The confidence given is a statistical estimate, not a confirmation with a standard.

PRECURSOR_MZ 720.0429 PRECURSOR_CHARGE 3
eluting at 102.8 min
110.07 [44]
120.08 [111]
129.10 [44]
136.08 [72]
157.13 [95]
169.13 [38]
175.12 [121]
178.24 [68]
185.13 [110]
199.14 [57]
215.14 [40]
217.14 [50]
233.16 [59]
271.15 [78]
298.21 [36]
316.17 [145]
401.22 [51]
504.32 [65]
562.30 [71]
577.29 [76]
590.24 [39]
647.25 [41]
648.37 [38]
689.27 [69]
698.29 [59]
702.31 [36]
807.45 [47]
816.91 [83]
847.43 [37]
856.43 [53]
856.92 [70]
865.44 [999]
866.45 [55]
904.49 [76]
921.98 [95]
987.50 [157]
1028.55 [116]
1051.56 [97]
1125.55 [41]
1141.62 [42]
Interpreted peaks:
175.12: y1 +R
401.22: y3 +PE
807.45: y7
816.91: y15++
865.44: y16++ +P
921.98: y17++ +I
987.50: y18++ +M
185.13: b2 +AL
316.17: b3 +M
856.43: y16-H2O++
856.92: y16-NH3++
157.13: a2
110.07: immonium H
120.08: immonium F
What it could be:
  ALMIPGFVGSNIEGVLHPER with a sodium ion in place of a proton (+21.982 Da) (unlocalised) (40%)
Observed mass: 2157.107 Da

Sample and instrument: The sample was obtained from Moorella thermoacetica ATCC 39073. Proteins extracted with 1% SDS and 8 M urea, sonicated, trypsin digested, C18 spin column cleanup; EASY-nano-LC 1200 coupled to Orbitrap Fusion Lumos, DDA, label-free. Recorded for this sample: strain: ATCC 39073. Protein cleavage by trypsin. The peptide ions were fragmented by HCD; the mass spectrometer was Orbitrap Fusion Lumos.